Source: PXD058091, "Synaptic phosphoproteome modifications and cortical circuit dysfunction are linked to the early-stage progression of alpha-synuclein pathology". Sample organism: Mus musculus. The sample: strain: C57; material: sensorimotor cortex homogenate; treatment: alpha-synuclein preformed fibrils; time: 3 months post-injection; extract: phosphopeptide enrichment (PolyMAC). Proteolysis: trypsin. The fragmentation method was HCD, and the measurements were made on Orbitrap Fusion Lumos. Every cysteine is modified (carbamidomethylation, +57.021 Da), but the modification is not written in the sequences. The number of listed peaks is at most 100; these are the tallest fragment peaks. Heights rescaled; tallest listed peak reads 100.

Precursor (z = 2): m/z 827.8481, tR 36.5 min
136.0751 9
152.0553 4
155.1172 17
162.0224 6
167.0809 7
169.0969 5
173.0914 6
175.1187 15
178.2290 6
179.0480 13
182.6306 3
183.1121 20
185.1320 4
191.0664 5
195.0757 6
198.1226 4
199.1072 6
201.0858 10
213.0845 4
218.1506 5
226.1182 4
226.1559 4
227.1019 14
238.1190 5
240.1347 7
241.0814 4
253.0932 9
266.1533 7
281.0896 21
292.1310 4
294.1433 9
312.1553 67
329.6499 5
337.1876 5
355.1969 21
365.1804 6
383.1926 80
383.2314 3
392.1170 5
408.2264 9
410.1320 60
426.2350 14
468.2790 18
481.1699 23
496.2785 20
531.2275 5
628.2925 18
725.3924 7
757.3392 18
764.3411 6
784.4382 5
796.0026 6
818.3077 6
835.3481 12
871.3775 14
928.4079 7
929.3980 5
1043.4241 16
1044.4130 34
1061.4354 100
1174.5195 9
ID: S[Phospho]LEAIPEKASDENGD 90%
Modifications: phosphorylation on S1
Chemical formula: C64H104N17O32P
Mass error: +2.8 ppm
Matched intensity: 71%
Cleavages seen: 6 of 14
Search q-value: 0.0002
Organism: Mus musculus
Measured neutral mass: 1653.682 Da
Order taken from the database: S1-L2, P6-E7, K8-N13, G14-D15
Annotation:
y2: 191.0664
y8: 835.3481
y10: 1061.4354
y10^2: 531.2275
y11: 1174.5195
b2: 281.0896
b3: 410.1320
b4: 481.1699
y8-NH3: 818.3077
y10-H2O: 1043.4241
y10-NH3: 1044.4130
b2-H3PO4: 183.1121
b3-H3PO4: 312.1553
b3-H2O: 392.1170
b4-H3PO4: 383.1926
b5-H3PO4: 496.2785
a2: 253.0932
int EA-CO: 173.0914
int PE-CO: 199.1072
int EA: 201.0858
int PE: 227.1019
int PEK-H2O: 337.1876
int PEK: 355.1969
int PEKA: 426.2350
int IPEK: 468.2790
int PEKASD: 628.2925